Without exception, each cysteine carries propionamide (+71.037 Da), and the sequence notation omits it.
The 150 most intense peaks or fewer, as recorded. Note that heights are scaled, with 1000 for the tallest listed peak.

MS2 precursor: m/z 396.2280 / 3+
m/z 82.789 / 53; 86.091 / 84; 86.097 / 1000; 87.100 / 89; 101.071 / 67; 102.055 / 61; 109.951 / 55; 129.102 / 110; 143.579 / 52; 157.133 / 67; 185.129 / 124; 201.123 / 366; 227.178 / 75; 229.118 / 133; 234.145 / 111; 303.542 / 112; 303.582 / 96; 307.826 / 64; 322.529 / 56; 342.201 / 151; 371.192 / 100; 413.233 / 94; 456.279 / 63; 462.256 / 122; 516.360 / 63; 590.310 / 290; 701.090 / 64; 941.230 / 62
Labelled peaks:
- y2+ +SK, 234.145
- y4+ +DL, 462.256
- y6+ +GA, 590.310
- b2+ +DI, 229.118
- b3+ +L, 342.201
- b4+ +A, 413.233
- y1-H2O+, 129.102
- a2+, 201.123
- internal-LA-CO, 157.133
- internal-LA, 185.129
- L/I immonium, 86.097
- L/I immonium 13C, 87.100
Top hit: DILAAIGADLSK - 99%
Formula: C52H91N13O18 | Mass error: +1.4 ppm | Backbone bonds with an ion: 6 of 11 | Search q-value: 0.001 | Species: Bos taurus

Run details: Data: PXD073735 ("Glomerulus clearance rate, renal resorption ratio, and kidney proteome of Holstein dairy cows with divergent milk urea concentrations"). The sample was taken from Bos taurus. Conditions of this sample: strain: German Holstein; material: kidney cortex and medulla; medium: total mixed ration, 15% crude protein. Enzyme used for proteolysis: trypsin. Spectra from Q Exactive HF.